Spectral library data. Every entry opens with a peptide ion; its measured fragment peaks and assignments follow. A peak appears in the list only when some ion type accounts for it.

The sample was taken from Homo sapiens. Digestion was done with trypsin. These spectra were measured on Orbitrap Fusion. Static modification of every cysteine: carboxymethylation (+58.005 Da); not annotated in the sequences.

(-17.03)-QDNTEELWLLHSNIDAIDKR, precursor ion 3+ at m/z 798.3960
picco 159.091 int. 48 = W immonium
picco 175.119 int. 68 = y1
picco 303.215 int. 100 = y2
picco 424.146 int. 65 = b4-18
picco 442.157 int. 53 = b4
picco 553.190 int. 32 = b5-18
picco 575.794 int. 33 = y10-18^2
picco 584.811 int. 51 = y10^2
picco 585.314 int. 51 = y10^2+i
picco 602.363 int. 37 = y5
picco 641.353 int. 42 = y11^2
picco 697.893 int. 61 = y12^2
picco 790.935 int. 77 = y13^2
picco 847.471 int. 91 = y14^2
picco 903.484 int. 36 = y15-17^2
picco 1031.545 int. 38 = y9
picco 1032.548 int. 41 = y9+i
picco 1168.615 int. 46 = y10
Conf.: very high